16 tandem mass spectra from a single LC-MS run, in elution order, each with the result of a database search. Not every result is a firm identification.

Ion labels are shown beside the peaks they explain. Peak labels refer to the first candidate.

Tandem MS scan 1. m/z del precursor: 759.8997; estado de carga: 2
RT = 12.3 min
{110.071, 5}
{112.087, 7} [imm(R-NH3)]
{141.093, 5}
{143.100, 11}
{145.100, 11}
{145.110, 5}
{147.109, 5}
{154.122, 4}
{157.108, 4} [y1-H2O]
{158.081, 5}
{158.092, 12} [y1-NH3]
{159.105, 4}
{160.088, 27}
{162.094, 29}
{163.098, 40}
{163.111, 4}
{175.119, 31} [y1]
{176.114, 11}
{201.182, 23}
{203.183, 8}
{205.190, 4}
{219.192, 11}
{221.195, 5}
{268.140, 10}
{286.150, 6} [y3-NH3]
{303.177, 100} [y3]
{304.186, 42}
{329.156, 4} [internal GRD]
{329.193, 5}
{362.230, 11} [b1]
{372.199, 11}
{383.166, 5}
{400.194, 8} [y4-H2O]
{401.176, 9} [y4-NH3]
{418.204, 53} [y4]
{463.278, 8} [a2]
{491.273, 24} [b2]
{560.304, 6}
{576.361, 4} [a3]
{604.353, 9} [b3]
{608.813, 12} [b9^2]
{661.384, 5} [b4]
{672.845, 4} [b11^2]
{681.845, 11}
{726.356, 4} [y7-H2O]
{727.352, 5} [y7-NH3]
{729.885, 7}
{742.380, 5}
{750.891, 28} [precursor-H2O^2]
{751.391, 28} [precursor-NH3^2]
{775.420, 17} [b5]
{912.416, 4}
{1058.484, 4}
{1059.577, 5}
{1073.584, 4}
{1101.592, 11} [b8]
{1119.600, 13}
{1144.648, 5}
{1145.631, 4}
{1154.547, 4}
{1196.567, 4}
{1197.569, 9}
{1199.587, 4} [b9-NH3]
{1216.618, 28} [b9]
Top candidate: [iTRAQ8plex]-GEIGNP[Oxidation]GRDGAR
Estimated probability: 70%

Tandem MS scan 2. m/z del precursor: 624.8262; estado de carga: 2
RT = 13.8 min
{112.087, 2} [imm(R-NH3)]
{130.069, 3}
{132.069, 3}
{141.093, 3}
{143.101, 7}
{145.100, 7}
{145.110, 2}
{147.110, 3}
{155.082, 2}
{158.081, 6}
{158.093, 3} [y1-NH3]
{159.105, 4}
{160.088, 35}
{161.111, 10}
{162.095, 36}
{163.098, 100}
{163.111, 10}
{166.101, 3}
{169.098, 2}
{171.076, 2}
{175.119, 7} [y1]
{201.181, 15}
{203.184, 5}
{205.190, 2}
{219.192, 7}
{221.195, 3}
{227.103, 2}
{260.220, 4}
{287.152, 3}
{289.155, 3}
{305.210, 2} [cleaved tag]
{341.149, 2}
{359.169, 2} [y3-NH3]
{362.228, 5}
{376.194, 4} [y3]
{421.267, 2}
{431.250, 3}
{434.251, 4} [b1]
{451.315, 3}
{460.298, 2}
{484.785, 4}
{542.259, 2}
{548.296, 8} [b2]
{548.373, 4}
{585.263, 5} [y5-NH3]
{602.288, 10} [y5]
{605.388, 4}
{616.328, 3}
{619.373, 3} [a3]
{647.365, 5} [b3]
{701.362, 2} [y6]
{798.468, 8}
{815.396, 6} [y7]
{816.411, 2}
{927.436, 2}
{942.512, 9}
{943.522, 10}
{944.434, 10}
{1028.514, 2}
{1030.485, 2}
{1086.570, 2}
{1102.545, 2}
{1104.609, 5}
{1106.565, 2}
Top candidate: [iTRAQ8plex]-ENVPENSR
Estimated probability: 55%

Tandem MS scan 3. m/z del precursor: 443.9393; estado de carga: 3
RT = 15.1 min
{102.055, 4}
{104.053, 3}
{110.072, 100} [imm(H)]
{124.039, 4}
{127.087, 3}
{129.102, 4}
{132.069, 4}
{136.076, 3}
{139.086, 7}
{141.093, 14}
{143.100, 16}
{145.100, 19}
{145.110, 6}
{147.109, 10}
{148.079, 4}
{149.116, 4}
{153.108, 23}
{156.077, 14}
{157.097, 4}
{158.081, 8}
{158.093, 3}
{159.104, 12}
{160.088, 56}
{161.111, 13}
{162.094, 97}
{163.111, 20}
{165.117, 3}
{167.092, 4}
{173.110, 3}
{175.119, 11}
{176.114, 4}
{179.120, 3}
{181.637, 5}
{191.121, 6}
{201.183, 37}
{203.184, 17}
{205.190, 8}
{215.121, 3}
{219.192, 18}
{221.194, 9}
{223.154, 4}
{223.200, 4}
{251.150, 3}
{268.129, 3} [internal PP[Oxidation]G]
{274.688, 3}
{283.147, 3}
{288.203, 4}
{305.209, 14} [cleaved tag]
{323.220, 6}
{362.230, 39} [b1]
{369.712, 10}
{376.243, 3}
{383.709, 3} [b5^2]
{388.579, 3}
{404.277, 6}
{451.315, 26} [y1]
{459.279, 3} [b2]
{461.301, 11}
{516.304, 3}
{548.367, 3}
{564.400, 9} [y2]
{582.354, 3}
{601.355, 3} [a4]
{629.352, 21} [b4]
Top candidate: [iTRAQ8plex]-GPP[Oxidation]GHIK[iTRAQ8plex]
Estimated probability: 55%

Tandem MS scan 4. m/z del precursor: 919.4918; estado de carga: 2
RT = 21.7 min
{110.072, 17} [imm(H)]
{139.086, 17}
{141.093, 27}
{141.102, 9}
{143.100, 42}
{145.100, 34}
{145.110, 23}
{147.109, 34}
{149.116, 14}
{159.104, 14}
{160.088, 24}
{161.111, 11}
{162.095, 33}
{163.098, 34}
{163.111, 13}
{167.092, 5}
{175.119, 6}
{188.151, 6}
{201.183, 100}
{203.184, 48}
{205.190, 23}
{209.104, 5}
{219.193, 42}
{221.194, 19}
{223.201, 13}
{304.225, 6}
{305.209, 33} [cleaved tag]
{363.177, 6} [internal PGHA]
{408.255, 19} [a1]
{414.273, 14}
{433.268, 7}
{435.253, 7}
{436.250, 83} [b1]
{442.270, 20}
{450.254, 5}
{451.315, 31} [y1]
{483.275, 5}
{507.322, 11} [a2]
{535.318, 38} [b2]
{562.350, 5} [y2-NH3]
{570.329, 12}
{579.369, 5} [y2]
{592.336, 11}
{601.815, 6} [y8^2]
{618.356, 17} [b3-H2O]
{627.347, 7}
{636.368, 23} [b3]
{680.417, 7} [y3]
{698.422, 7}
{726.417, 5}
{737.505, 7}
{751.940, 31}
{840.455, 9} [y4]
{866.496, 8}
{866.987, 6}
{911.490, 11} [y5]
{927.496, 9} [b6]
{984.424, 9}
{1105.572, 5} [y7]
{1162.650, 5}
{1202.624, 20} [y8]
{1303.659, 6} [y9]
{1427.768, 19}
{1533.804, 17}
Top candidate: [iTRAQ8plex]-MVTPGHAC[Carbamidomethyl]TQK[iTRAQ8plex]
Estimated probability: 99%
PTMs: an iTRAQ 8-plex tag on the N-terminus, carbamidomethylation on C8 and an iTRAQ 8-plex tag on K11; Formula: C64[13C]14H132N22[15N]2O22S2; Monoisotopic mass: 1836.9800 Da; Mass error: -5.9 ppm; Termini: one end was not made by the enzyme

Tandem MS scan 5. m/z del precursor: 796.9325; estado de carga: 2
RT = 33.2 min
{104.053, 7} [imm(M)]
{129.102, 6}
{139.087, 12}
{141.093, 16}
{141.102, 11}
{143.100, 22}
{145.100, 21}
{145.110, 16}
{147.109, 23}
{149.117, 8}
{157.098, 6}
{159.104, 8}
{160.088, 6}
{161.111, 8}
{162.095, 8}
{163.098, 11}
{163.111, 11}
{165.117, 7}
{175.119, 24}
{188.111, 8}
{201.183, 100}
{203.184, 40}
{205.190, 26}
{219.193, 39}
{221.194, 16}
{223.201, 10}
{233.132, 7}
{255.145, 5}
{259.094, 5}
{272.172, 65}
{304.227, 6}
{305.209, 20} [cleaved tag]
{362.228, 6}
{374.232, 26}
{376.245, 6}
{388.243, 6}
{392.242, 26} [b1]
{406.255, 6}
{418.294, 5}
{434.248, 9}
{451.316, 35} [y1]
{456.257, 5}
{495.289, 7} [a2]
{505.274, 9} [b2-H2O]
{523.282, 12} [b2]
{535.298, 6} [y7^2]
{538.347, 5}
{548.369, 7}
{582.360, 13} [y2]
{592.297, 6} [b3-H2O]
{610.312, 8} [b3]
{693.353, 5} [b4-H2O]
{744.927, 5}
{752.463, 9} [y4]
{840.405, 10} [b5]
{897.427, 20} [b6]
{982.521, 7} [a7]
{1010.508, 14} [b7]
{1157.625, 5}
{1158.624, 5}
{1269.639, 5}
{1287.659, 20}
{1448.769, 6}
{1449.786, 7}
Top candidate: [iTRAQ8plex]-SMSTEGLMK[iTRAQ8plex] isolated at M+1
Estimated probability: 99%
PTMs: an iTRAQ 8-plex tag on the N-terminus and an iTRAQ 8-plex tag on K9; Formula: C53[13C]14H118N16[15N]2O21S2; Monoisotopic mass: 1590.8571 Da

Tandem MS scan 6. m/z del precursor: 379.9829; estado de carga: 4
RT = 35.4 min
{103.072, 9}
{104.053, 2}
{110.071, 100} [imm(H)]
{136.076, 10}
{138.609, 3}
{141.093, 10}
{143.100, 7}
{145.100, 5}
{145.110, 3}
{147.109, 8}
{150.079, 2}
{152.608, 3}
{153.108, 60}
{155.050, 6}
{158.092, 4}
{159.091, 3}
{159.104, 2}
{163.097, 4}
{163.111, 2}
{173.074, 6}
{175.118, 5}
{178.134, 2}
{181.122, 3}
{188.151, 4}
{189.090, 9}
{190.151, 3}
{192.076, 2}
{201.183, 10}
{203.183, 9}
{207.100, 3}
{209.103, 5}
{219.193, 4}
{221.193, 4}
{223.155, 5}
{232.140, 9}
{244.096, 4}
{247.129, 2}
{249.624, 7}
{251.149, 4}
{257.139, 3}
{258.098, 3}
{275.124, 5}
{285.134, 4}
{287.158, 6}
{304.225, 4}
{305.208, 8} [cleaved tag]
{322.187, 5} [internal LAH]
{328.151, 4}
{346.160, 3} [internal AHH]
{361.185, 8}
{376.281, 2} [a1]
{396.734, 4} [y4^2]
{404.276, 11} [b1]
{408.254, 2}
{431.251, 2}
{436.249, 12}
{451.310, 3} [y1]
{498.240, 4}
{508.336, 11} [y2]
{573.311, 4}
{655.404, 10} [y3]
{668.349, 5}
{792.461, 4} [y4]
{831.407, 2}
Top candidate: [iTRAQ8plex]-VLAHHFGK[iTRAQ8plex]
Estimated probability: 60%

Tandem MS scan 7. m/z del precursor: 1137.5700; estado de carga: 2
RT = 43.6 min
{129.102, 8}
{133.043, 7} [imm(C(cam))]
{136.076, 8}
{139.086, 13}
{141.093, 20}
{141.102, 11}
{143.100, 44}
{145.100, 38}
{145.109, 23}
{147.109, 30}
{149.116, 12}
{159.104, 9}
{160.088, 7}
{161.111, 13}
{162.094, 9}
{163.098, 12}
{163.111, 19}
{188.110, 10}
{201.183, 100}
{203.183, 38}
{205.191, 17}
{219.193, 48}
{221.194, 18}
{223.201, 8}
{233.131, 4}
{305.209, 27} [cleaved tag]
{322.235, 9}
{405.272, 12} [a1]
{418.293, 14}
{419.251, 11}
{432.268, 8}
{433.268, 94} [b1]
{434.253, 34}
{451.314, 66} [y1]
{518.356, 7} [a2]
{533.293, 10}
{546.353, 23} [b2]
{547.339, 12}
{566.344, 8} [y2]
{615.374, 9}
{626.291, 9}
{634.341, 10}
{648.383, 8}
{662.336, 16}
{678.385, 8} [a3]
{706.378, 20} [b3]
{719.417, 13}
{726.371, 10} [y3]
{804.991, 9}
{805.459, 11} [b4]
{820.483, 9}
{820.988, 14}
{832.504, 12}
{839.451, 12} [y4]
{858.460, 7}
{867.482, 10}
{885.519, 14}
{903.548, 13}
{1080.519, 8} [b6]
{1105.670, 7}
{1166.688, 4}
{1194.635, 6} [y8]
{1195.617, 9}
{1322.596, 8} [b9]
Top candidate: [iTRAQ8plex]-QIC[Carbamidomethyl]VC[Carbamidomethyl]DNGAILC[Carbamidomethyl]DK[iTRAQ8plex]
Estimated probability: 99%
PTMs: an iTRAQ 8-plex tag on the N-terminus, carbamidomethylation on C3, carbamidomethylation on C5, carbamidomethylation on C12 and an iTRAQ 8-plex tag on K14; Formula: C80[13C]14H160N26[15N]2O30S3; Monoisotopic mass: 2273.1428 Da; Mass error: -7.6 ppm; Termini: one end was not made by the enzyme

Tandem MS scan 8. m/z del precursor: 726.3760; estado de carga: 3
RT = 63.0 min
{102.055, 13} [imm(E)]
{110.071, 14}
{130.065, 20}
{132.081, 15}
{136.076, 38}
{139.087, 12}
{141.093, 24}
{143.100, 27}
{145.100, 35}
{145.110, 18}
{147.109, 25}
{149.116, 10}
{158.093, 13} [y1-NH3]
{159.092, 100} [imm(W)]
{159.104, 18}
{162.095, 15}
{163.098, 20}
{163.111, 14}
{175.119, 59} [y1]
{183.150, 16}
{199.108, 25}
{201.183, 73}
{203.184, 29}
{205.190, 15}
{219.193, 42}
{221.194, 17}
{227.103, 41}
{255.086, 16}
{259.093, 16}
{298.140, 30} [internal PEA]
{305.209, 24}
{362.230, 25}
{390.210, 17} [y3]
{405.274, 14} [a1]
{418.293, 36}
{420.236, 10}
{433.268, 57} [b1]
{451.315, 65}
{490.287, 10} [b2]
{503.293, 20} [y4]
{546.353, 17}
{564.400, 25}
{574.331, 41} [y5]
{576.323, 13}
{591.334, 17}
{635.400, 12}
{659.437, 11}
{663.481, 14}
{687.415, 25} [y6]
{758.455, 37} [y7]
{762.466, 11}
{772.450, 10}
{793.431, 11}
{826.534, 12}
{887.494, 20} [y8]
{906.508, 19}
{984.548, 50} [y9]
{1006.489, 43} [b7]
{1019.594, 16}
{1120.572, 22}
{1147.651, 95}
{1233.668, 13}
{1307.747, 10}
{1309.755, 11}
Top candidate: [iTRAQ8plex]-QGTWGGDWPEALAISQR isolated at M+1
Estimated probability: 99%
PTMs: an iTRAQ 8-plex tag on the N-terminus; Formula: C90[13C]7H146N27[15N]O29; Monoisotopic mass: 2175.1016 Da

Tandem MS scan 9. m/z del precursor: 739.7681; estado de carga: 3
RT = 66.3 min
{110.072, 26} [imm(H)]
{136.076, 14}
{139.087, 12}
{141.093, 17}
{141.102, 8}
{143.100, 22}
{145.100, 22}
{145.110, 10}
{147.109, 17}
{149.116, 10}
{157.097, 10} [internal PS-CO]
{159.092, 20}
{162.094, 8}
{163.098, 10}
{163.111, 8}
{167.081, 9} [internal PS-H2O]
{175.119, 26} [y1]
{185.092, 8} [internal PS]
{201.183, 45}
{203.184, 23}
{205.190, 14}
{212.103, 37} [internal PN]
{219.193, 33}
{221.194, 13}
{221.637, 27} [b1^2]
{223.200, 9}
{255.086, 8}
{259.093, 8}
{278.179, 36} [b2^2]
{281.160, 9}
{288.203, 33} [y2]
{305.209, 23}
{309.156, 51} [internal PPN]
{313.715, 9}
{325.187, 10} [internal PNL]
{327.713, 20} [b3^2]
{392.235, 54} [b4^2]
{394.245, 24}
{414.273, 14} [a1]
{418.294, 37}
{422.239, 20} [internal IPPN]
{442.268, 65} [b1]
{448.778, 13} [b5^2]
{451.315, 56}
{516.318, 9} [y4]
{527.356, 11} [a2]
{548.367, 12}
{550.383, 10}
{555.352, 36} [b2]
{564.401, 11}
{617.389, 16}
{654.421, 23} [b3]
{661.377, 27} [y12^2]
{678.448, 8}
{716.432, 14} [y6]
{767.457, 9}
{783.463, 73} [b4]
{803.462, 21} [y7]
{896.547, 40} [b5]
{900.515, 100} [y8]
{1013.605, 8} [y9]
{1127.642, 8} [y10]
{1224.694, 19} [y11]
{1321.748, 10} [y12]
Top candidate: [iTRAQ8plex]-HLVEIPPNLPSSLVELR
Estimated probability: 99%
PTMs: an iTRAQ 8-plex tag on the N-terminus; Formula: C94[13C]7H169N26[15N]O28; Monoisotopic mass: 2216.2836 Da; Mass error: -0.5 ppm; Termini: one end was not made by the enzyme

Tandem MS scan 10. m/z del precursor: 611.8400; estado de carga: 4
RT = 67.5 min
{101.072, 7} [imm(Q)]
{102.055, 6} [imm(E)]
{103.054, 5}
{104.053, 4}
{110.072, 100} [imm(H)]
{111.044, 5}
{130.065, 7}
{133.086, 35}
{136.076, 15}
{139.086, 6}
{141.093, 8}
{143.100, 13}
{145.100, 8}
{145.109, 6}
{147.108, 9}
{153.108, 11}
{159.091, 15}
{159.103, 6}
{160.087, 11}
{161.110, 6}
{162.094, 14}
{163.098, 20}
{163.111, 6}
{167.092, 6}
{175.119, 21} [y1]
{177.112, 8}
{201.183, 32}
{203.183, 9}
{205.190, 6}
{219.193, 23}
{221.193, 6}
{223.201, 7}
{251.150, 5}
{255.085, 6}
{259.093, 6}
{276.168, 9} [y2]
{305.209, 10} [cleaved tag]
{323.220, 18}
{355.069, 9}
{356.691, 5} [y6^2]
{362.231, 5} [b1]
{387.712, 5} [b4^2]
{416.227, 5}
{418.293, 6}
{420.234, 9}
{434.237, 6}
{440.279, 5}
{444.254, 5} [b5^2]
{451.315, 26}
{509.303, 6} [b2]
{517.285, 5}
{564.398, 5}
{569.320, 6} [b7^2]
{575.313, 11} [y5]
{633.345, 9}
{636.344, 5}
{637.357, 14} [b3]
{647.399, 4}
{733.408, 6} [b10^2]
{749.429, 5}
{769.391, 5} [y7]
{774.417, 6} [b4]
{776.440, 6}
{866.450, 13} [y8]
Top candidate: [iTRAQ8plex]-GFQHLLHTLNLPGHGLETR
Estimated probability: 99%
PTMs: an iTRAQ 8-plex tag on the N-terminus; Formula: C103[13C]7H174N33[15N]O29; Monoisotopic mass: 2443.3391 Da; Mass error: -3.4 ppm

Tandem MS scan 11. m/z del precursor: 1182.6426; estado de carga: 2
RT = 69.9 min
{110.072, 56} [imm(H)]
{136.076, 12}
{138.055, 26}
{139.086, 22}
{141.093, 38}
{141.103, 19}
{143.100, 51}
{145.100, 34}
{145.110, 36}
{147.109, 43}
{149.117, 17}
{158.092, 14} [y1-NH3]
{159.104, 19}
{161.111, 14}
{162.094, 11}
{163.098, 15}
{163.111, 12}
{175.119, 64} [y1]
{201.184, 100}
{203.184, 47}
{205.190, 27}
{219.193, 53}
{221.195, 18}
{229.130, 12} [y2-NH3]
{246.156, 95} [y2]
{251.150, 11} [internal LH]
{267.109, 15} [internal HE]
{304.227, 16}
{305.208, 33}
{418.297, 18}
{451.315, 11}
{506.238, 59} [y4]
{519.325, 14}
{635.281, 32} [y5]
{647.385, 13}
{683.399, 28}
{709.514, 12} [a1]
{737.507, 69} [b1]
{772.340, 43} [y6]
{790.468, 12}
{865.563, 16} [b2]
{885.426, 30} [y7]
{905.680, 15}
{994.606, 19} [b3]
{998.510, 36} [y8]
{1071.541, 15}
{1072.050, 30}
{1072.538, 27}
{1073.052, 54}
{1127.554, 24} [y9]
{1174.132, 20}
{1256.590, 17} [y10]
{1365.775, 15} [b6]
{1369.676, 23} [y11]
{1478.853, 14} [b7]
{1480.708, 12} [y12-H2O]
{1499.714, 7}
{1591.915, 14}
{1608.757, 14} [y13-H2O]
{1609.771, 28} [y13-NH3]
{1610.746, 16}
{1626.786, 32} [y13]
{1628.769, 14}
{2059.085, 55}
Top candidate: [iTRAQ8plex]-K[iTRAQ8plex]QELEEILHEMEAR isolated at M+1
Estimated probability: 99%
PTMs: an iTRAQ 8-plex tag on the N-terminus and an iTRAQ 8-plex tag on K1; Formula: C88[13C]14H171N27[15N]2O32S; Monoisotopic mass: 2362.2776 Da

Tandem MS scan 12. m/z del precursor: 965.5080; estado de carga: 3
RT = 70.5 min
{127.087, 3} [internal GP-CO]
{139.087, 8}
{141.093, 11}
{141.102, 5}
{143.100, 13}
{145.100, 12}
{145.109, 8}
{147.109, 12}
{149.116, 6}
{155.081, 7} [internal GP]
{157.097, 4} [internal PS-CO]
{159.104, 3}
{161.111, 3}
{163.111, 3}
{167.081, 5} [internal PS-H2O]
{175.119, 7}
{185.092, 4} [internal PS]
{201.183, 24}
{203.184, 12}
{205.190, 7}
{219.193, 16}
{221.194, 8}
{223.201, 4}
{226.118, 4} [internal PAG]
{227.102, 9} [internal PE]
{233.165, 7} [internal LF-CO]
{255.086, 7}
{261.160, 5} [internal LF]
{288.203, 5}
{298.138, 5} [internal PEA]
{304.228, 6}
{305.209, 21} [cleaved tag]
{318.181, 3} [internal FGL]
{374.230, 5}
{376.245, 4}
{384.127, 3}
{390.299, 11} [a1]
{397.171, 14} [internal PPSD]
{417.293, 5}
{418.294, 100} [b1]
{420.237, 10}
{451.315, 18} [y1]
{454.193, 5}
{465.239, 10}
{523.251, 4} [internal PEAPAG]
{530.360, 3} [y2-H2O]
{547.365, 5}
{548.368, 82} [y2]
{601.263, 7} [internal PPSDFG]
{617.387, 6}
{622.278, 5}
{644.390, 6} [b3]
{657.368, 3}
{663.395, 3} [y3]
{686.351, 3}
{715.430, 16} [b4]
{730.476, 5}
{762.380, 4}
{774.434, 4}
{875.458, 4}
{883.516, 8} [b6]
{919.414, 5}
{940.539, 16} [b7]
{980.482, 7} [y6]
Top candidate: [iTRAQ8plex]-IPEAPAGPPSDFGLFLSDDDPK[iTRAQ8plex] isolated at M+1
Estimated probability: 90%
PTMs: an iTRAQ 8-plex tag on the N-terminus and an iTRAQ 8-plex tag on K22; Formula: C118[13C]14H201N29[15N]2O41; Monoisotopic mass: 2892.5007 Da

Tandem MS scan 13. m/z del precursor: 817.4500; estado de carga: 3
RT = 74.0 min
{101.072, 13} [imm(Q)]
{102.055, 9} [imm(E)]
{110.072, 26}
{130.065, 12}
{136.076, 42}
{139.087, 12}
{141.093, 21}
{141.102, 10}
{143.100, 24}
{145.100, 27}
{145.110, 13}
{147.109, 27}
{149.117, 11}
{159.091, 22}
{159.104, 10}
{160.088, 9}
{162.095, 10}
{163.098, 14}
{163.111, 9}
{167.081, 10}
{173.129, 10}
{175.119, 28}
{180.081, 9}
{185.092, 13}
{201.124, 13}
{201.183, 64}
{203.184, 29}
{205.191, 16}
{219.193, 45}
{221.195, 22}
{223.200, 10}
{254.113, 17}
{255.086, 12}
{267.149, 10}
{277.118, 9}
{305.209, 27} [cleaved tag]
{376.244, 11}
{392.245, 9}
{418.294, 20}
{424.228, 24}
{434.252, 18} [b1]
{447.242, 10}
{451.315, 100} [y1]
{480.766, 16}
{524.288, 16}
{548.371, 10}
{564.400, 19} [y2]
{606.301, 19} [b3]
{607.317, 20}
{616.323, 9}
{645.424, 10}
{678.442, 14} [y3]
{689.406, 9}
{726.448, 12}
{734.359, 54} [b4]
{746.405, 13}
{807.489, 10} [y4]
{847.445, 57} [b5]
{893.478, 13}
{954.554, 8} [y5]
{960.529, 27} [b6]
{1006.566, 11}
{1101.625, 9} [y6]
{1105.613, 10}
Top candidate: [iTRAQ8plex]-EGDQLLSTTVFFENIK[iTRAQ8plex] isolated at M+1
Estimated probability: 99%
PTMs: an iTRAQ 8-plex tag on the N-terminus and an iTRAQ 8-plex tag on K16; Formula: C97[13C]14H177N25[15N]2O34; Monoisotopic mass: 2448.3362 Da

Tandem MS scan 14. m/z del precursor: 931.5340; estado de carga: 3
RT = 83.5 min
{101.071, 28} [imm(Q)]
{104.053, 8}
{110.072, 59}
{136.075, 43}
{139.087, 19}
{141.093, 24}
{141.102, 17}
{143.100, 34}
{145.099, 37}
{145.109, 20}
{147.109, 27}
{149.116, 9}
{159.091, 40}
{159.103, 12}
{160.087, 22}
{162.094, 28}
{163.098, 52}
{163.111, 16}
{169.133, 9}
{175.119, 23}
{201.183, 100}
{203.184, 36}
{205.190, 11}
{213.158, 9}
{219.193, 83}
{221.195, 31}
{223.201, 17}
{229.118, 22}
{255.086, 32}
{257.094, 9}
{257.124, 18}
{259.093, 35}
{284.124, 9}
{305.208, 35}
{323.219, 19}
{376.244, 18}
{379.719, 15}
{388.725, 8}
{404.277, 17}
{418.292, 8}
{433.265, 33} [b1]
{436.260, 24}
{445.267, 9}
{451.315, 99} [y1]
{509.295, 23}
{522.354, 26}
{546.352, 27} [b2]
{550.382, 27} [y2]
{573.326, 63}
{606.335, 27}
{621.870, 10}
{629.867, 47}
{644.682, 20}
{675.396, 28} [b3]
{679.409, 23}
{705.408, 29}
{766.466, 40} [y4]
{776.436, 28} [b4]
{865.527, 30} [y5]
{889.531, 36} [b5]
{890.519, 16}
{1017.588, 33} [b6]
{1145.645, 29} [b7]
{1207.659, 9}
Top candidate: [iTRAQ8plex]-QIETLQQLVEVDGGIVSEVK[iTRAQ8plex]
Estimated probability: 99%
PTMs: an iTRAQ 8-plex tag on the N-terminus and an iTRAQ 8-plex tag on K20; Formula: C109[13C]14H210N30[15N]2O40; Monoisotopic mass: 2791.5792 Da; Mass error: +0.3 ppm

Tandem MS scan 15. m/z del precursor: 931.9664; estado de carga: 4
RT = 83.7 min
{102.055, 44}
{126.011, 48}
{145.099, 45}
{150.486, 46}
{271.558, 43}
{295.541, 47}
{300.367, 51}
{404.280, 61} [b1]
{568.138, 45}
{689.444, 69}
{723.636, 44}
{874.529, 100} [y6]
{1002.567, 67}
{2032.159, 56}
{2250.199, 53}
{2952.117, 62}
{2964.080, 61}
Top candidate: [iTRAQ8plex]-VTISC[Carbamidomethyl]SGSSSNIGN[Deamidated]NYVSWYQQLPGTAPK[iTRAQ8plex]
Estimated probability: 15%
Alternative assignments: [iTRAQ8plex]-VTISC[Carbamidomethyl]SGSSSNIGNN[Deamidated]YVSWYQQLPGTAPK[iTRAQ8plex] [15%]; [iTRAQ8plex]-VTISC[Carbamidomethyl]SGSSSN[Deamidated]IGNNYVSWYQQLPGTAPK[iTRAQ8plex] [15%]; [iTRAQ8plex]-VTISC[Carbamidomethyl]SGSSSNIGNNYVSWYQQLPGTAPK[iTRAQ8plex] isolated at M+1 [5%]

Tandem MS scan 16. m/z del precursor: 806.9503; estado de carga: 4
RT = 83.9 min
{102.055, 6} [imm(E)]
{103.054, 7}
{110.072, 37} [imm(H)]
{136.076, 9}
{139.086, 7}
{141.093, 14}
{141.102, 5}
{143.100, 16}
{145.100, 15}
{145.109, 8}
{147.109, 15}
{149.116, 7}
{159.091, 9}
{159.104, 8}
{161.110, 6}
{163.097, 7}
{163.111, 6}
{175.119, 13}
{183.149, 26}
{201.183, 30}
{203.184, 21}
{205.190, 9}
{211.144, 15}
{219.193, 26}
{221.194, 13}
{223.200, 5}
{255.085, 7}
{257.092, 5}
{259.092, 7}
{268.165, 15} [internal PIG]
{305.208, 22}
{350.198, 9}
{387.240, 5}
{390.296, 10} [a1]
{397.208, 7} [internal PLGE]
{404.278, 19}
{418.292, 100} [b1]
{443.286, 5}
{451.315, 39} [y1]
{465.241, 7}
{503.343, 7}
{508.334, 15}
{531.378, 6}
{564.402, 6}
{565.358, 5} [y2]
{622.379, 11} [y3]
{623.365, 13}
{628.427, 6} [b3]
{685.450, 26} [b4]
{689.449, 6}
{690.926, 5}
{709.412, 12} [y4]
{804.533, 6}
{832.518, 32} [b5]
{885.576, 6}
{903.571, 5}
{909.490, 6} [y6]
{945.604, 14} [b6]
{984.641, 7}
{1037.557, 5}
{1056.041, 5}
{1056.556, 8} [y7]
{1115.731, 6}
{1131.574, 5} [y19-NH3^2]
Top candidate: [iTRAQ8plex]-IPIGFIPLGETSSLSHTLFAESGNK[iTRAQ8plex] isolated at M+1
Estimated probability: 90%
PTMs: an iTRAQ 8-plex tag on the N-terminus and an iTRAQ 8-plex tag on K25; Formula: C133[13C]14H235N35[15N]2O43; Monoisotopic mass: 3222.7750 Da

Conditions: Material from Homo sapiens was analysed. The study looks for proteins that differ in uterosacral ligament connective tissue between women with pelvic organ prolapse and control women. Tissue from four prolapse patients and four controls was labelled with iTRAQ, and the labelled samples were pooled and analysed together; candidates were checked by western blot. Experimental condition: material: uterosacral ligament connective tissue. The sample was digested using trypsin. Spectra from Q Exactive.